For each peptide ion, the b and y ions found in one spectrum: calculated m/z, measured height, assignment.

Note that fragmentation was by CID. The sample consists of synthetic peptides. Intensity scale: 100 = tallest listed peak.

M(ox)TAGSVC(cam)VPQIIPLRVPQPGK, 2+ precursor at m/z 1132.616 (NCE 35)
	526.30 <11> "y5"
	625.37 <3> "y6"
	721.95 <5> "y13++"
	781.47 <8> "y7"
	822.35 <5> "b8"
	851.50 <3> "y15++"
	894.55 <3> "y8"
	944.55 <3> "y17++"
	973.06 <13> "y18++"
	991.60 <100> "y9"
	1008.57 <8> "y19++"
	1031.05 <3> "b19++"
	1059.10 <11> "y20++"
	1059.56 <5> "b20++"
	1104.69 <42> "y10"
	1160.54 <3> "b11"
	1217.77 <3> "y11"
	1273.63 <11> "b12"
	1442.88 <82> "y13"
	1541.95 <8> "y14"
	1639.87 <3> "b15"
	1701.98 <11> "y15"
	1738.93 <13> "b16"
	1964.05 <8> "b18"

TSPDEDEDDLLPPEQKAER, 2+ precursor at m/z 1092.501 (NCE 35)
	631.35 <2> "y5"
	770.39 <2> "y13++"
	827.90 <1> "y14++"
	857.45 <4> "y7"
	889.31 <2> "b8"
	892.42 <5> "y15++"
	954.50 <100> "y8"
	998.46 <12> "y17++"
	1004.33 <3> "b9"
	1067.58 <6> "y9"
	1117.42 <3> "b10"
	1180.67 <7> "y10"
	1230.50 <9> "b11"
	1295.70 <7> "y11"
	1410.72 <1> "y12"
	1539.76 <2> "y13"

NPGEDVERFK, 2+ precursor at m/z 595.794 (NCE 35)
	212.10 <2> "b2"
	269.12 <2> "b3"
	294.18 <4> "y2"
	397.21 <2> "y6++"
	398.17 <4> "b4"
	449.21 <4> "b8++"
	450.28 <12> "y3"
	461.74 <2> "y7++"
	490.25 <31> "y8++"
	513.19 <9> "b5"
	522.74 <5> "b9++"
	538.77 <100> "y9++"
	579.32 <10> "y4"
	612.26 <2> "b6"
	678.39 <17> "y5"
	741.30 <4> "b7"
	793.42 <16> "y6"
	897.41 <6> "b8"
	922.46 <10> "y7"
	979.48 <9> "y8"
	1044.47 <6> "b9"

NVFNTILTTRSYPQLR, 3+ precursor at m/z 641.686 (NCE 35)
	214.12 <5> "b2"
	361.19 <3> "b3"
	460.26 <2> "y7++"
	475.23 <2> "b4"
	510.78 <5> "y8++"
	513.31 <9> "y4"
	561.31 <11> "y9++"
	576.28 <3> "b5"
	580.82 <4> "b10++"
	617.85 <12> "y10++"
	624.34 <16> "b11++"
	674.39 <15> "y11++"
	676.38 <8> "y5"
	689.36 <2> "b6"
	705.87 <4> "b12++"
	724.91 <21> "y12++"
	754.40 <1> "b13++"
	763.41 <5> "y6"
	781.94 <37> "y13++"
	802.45 <2> "b7"
	818.43 <2> "b14++"
	855.47 <100> "y14++"
	874.97 <9> "b15++"
	903.49 <4> "b8"
	905.00 <3> "y15++"
	919.51 <3> "y7"

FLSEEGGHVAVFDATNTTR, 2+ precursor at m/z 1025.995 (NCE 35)
	377.21 <2> "y3"
	491.26 <4> "y4"
	514.25 <1> "b10++"
	563.78 <1> "b11++"
	592.30 <7> "y5"
	606.28 <2> "b5"
	663.34 <67> "y6"
	666.34 <3> "y12++"
	694.85 <1> "y13++"
	720.32 <2> "b7"
	723.36 <5> "y14++"
	730.35 <1> "b14++"
	778.37 <28> "y7"
	780.87 <3> "b15++"
	787.88 <7> "y15++"
	837.89 <2> "b16++"
	852.40 <8> "y16++"
	857.38 <33> "b8"
	888.42 <2> "b17++"
	895.92 <33> "y17++"
	925.44 <67> "y8"
	938.94 <7> "b18++"
	952.46 <5> "y18++"
	956.45 <60> "b9"
	1095.54 <100> "y10"
	1126.55 <37> "b11"
	1194.61 <42> "y11"
	1273.62 <14> "b12"
	1331.67 <13> "y12"
	1388.69 <36> "y13"
	1445.71 <16> "y14"
	1459.69 <5> "b14"
	1560.73 <2> "b15"
	1574.76 <4> "y15"
	1674.78 <2> "b16"
	1775.82 <2> "b17"
	1790.83 <1> "y17"

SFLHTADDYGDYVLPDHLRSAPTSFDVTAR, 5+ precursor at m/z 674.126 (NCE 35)
	235.11 <2> "b2"
	246.16 <1> "y2"
	281.15 <1> "y5++"
	347.20 <13> "y3"
	348.19 <3> "b3"
	354.69 <4> "y6++"
	386.68 <1> "b7++"
	444.20 <3> "b8++"
	446.27 <11> "y4"
	485.25 <2> "b4"
	497.25 <2> "y9++"
	519.94 <2> "y14+++"
	525.73 <11> "b9++"
	532.77 <1> "y10++"
	554.24 <8> "b10++"
	561.30 <21> "y5"
	576.29 <1> "y11++"
	586.30 <1> "b5"
	590.64 <11> "y16+++"
	611.75 <13> "b11++"
	628.33 <15> "y17+++"
	649.62 <4> "b17+++"
	654.34 <4> "y12++"
	657.34 <8> "b6"
	661.35 <26> "y18+++"
	693.29 <7> "b12++"
	708.37 <4> "y6"
	710.88 <1> "y13++"
	715.71 <32> "y19+++"
	739.35 <2> "b19+++"
	742.82 <4> "b13++"
	754.05 <34> "y20+++"
	768.36 <6> "b20+++"
	772.36 <5> "b7"
	773.06 <100> "y21+++"
	779.41 <14> "y14++"
	792.04 <1> "b21+++"
	795.40 <2> "y7"
	799.36 <2> "b14++"
	824.39 <1> "b22+++"
	827.41 <13> "y22+++"
	836.92 <3> "y15++"
	847.89 <3> "b15++"
	858.07 <2> "b23+++"
	865.75 <7> "y23+++"
	885.45 <14> "y16++"
	887.39 <50> "b8"
	896.45 <2> "y8"
	904.10 <4> "y24+++"
	905.40 <4> "b16++"
	927.78 <2> "y25+++"
	936.11 <16> "b25+++"
	941.99 <4> "y17++"
	961.46 <3> "y26+++"
	974.45 <35> "b26+++"
	993.50 <1> "y9"
	1007.47 <5> "b27+++"
	1050.45 <3> "b9"
	1222.50 <2> "b11"

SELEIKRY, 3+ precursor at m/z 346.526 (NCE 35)
	182.08 <1> "y1"
	217.08 <13> "b2"
	290.18 <29> "y4++"
	330.17 <2> "b3"
	338.18 <2> "y2"
	354.71 <1> "y5++"
	411.25 <100> "y6++"
	459.21 <4> "b4"
	466.28 <9> "y3"
	475.77 <15> "y7++"
	579.36 <2> "y4"

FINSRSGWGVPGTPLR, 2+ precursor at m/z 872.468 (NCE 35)
	261.16 <2> "b2"
	375.20 <2> "b3"
	385.26 <11> "y3"
	398.74 <1> "y8++"
	462.23 <2> "b4"
	486.30 <3> "y4"
	543.32 <4> "y5"
	601.31 <7> "b11++"
	618.34 <16> "b5"
	629.82 <2> "b12++"
	640.38 <100> "y6"
	641.85 <16> "y12++"
	680.34 <4> "b13++"
	685.37 <12> "y13++"
	705.37 <4> "b6"
	728.87 <5> "b14++"
	739.45 <8> "y7"
	742.39 <9> "y14++"
	762.39 <9> "b7"
	785.41 <3> "b15++"
	796.47 <27> "y8"
	798.93 <5> "y15++"
	948.47 <9> "b8"
	982.55 <9> "y9"
	1005.49 <11> "b9"
	1039.57 <25> "y10"
	1104.56 <80> "b10"
	1126.60 <47> "y11"
	1201.61 <3> "b11"
	1258.63 <5> "b12"
	1359.68 <26> "b13"
	1456.73 <2> "b14"
	1483.78 <2> "y14"
	1569.82 <22> "b15"
	1596.86 <4> "y15"

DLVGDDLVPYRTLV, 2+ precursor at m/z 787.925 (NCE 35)
	488.32 <3> "y4"
	500.24 <3> "b5"
	615.26 <2> "b6"
	651.38 <1> "y5"
	672.84 <5> "b12++"
	673.87 <5> "y12++"
	728.35 <8> "b7"
	729.39 <19> "b13++"
	730.41 <19> "y13++"
	748.44 <100> "y6"
	827.41 <52> "b8"
	847.50 <9> "y7"
	960.59 <2> "y8"
	1075.61 <1> "y9"
	1087.53 <2> "b10"
	1243.63 <3> "b11"
	1247.66 <4> "y11"
	1344.68 <2> "b12"

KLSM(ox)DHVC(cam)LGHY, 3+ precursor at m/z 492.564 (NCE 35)
	165.11 <5> "b3++"
	182.08 <14> "y1"
	242.19 <2> "b2"
	319.14 <9> "y2"
	325.14 <2> "y5++"
	329.22 <4> "b3"
	364.67 <16> "b6++"
	374.68 <14> "y6++"
	376.16 <6> "y3"
	414.21 <10> "b7++"
	443.21 <11> "y7++"
	476.25 <4> "b4"
	550.77 <2> "b9++"
	574.24 <5> "y9++"
	579.28 <10> "b10++"
	591.28 <6> "b5"
	617.75 <62> "y10++"
	647.81 <35> "b11++"
	649.28 <34> "y5"
	674.29 <100> "y11++"
	728.34 <16> "b6"
	748.34 <12> "y6"